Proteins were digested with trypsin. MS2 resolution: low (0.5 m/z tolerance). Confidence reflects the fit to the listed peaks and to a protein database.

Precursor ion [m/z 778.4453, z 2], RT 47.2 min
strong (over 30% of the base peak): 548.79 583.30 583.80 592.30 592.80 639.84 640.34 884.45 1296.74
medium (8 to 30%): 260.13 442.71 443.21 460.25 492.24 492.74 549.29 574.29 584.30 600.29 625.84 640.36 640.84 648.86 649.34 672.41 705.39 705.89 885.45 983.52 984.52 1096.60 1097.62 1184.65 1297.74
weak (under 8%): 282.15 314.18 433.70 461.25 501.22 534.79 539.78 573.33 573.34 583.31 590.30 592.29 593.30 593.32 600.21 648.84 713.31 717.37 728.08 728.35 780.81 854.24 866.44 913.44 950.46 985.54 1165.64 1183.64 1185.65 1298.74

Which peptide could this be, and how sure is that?
EGGRTVGAGVVLSIIQ - 99%

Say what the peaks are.
260.13 is y(2), 442.71 is b(10)++, 443.21 is y(4)-NH3, 460.25 is y(4), 461.25 is y(4) iso1, 492.24 is b(11)++, 501.22 is b(5), 548.79 is b(12)++, 573.34 is y(5), 583.30 is b(6)-NH3, 592.80 is b(13)++, 600.29 is b(6), 640.34 is b(7)-NH3, 648.86 is b(14)++, 672.41 is y(6), 728.35 is b(8), 866.44 is b(10)-H2O, 884.45 is b(10), 983.52 is b(11), 984.52 is b(11) iso1, 1096.60 is b(12), 1097.62 is b(12) iso1, 1165.64 is b(13)-H2O, 1183.64 is b(13), 1296.74 is b(14), 1297.74 is b(14) iso1